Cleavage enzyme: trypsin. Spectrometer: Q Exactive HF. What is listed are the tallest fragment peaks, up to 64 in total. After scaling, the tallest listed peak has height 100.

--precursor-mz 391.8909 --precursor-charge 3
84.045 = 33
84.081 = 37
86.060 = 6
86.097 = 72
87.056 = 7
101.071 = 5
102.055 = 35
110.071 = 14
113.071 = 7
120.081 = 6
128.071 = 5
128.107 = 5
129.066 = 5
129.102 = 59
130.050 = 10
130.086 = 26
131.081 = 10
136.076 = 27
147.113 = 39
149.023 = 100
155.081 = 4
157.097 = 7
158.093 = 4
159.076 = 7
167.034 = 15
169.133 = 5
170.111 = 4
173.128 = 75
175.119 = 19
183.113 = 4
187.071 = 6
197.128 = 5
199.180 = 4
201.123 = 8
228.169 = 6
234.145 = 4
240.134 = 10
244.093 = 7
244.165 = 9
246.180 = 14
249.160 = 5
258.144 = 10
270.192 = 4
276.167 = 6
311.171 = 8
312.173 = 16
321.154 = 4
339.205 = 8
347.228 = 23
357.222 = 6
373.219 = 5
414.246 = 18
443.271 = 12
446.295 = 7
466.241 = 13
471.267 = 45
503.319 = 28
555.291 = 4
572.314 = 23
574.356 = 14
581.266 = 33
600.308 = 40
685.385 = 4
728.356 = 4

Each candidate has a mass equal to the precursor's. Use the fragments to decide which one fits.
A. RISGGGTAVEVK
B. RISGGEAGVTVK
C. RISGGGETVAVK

RISGGEAGVTVK, listed as B. Totals of matched b and y ions: 6 for A, 11 for B and 6 for C.

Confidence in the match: 0.99
Peak labels:
86.097,imm L/I
129.102,y1-H2O+
471.267,b5+
600.308,b6+
147.113,y1+
84.081,imm K-NH3
102.055,imm E
84.045,imm E-H2O
503.319,y5+
130.086,y1-NH3+
572.314,a6+
347.228,y3+
414.246,b4+
574.356,y6+
246.180,y2+
443.271,a5+
258.144,internal-ISG
240.134,internal-ISG-H2O
446.295,y4+
244.093,internal-GGE
357.222,b3+
228.169,y2-H2O+
170.111,b3-H2O++
270.192,b2+
685.385,y7-H2O+